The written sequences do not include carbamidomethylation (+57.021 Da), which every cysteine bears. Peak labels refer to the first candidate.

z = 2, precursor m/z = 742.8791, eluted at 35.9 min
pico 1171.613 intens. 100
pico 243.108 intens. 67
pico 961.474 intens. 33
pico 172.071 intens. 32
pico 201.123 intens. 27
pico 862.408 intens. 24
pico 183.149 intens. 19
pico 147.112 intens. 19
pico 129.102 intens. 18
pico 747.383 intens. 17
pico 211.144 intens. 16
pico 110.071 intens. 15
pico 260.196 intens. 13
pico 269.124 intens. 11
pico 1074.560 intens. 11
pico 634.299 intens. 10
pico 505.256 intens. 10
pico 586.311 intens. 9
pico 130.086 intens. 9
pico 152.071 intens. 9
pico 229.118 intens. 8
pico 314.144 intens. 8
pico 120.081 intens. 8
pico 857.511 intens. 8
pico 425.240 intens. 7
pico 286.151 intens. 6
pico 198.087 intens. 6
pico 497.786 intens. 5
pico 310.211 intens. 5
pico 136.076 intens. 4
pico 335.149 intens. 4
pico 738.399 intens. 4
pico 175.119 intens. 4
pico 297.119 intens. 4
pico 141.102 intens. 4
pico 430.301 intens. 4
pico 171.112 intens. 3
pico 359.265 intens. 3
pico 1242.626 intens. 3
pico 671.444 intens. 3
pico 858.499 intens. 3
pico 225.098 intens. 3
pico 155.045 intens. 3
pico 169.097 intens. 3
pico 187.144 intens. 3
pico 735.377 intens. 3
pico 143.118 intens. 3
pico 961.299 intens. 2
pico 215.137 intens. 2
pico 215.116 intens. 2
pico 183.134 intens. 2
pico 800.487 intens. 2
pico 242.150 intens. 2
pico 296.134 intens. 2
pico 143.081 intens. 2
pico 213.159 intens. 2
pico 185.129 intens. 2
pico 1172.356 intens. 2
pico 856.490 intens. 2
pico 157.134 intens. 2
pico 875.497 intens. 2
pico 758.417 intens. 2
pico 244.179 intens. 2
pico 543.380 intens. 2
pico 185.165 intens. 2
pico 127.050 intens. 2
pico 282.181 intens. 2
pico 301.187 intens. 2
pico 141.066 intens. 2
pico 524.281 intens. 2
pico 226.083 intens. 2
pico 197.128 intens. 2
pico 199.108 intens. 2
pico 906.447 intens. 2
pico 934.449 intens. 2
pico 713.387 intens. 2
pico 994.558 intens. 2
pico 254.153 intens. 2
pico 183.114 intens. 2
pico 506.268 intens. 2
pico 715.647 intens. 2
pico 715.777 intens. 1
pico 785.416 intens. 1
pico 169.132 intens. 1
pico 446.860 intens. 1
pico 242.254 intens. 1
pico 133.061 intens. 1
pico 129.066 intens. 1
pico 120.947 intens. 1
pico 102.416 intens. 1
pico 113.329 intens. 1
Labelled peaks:
- 175.119: y1
- 335.149: y2
- 505.256: y4
- 634.299: y5
- 747.383: y6
- 862.408: y7
- 961.474: y8
- 1074.560: y9
- 1171.613: y10
- 586.311: y10 2+
- 172.071: b2
- 243.108: b3
- 314.144: b4
- 524.281: b6
- 155.045: b2-NH3
- 225.098: b3-H2O
- 226.083: b3-NH3
- 296.134: b4-H2O
- 297.119: b4-NH3
- 506.268: b6-H2O
- 215.116: a3
- 286.151: a4
- 141.102: internal-AP-CO
- 143.081: internal-AA
- 143.118: internal-AV-CO
- 169.097: internal-AP
- 171.112: internal-AV
- 183.149: internal-PI-CO
- 185.165: internal-IV-CO
- 201.123: internal-DI-CO
- 211.144: internal-PI
- 213.159: internal-IV
- 229.118: internal-DI
- 282.181: internal-API
- 310.211: internal-PIV
- 425.240: internal-PIVD
Suggested sequence: GNAAPIVDIEAVCR, probability 0.99
Monoisotopic mass: 1483.7453 Da
Intensity explained: 68%
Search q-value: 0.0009
Protein match: Indolepyruvate oxidoreductase subunit IorA (iorA, E6MF40)
Protein positions: 461-474
Species: Pseudoramibacter alactolyticus

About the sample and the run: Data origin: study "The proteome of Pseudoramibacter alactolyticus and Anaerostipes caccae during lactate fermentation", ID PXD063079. The study covers Anaerostipes caccae and Pseudoramibacter alactolyticus. Sample details: material: cells; time: mid-exponential phase. The proteins had been digested by trypsin. Precursors were fragmented using HCD; instrument: Q Exactive.